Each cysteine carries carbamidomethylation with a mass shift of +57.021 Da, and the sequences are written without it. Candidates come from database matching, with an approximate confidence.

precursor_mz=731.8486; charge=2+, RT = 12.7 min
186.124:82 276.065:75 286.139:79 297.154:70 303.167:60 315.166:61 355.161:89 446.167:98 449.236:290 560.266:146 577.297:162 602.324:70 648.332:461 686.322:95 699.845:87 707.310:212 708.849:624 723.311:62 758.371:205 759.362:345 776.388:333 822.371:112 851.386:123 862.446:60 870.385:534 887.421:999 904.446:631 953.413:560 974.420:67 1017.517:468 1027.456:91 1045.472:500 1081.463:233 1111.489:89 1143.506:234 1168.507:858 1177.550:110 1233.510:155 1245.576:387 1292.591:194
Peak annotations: y5 (449.236) | y6 (577.297) | y7 (648.332) | y8 (776.388) | y9 (904.446) | y10 (1017.517) | y11 (1177.550) | y12 (1292.591) | b3 (286.139) | b4 (446.167) | y2-H2O (186.124) | y6-NH3 (560.266) | y8-H2O (758.371) | y8-NH3 (759.362) | y9-NH3 (887.421) | internal DC (276.065)
Suggested sequence: GLDCIQQAQSGTGK (0.99)
Elemental formula: C58H99N19O23S
Bonds covered: 8 of 13
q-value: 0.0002
From protein: RNA helicase (PPAR00522_LOCUS20516, A0A7S0VIB7)

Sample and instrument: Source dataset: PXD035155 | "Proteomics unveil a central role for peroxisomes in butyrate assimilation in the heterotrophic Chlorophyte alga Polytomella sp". Organism: Polytomella sp. SAG 198.80. Recorded for this sample: strain: SAG 198.80; material: cells; medium: HAP medium with acetate (1 gC/L); time: exponential growth phase. The peptides result from digestion with trypsin. Instrument used: Q Exactive HF.